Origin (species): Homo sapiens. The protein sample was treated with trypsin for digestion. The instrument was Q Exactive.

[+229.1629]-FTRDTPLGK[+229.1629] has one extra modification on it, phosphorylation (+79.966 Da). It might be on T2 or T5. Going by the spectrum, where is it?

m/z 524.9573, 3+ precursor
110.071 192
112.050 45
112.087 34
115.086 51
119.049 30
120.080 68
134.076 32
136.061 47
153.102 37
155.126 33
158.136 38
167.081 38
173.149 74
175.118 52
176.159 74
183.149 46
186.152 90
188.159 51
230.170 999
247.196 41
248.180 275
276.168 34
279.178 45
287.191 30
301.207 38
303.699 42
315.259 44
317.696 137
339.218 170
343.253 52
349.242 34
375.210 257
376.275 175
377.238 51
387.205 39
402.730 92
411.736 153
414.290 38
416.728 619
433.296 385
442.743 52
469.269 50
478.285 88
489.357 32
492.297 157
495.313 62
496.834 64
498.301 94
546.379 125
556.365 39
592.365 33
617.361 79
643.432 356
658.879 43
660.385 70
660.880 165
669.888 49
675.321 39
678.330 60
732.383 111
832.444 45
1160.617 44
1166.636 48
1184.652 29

Answer: T5 ([+229.1629]-FTRDT[+79.9663]PLGK[+229.1629]). b3^2 at 317.696, b4^2 at 375.210 and b2 at 478.285 can be matched with the modification on T5, but not with it on T2.

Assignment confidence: 0.99
Interpreted peaks: imm(R-17) at 112.087, imm(F) at 120.080, whole tag at 230.170, b3^2 at 317.696, a1 at 349.242, b4^2 at 375.210, y1 at 376.275, b1 at 377.238, b5-98^2 at 416.728, y2 at 433.296, b2 at 478.285, parent-98^3 at 492.297, y3 at 546.379, b3-17 at 617.361, y4 at 643.432, b4-17 at 732.383, b5-98 at 832.444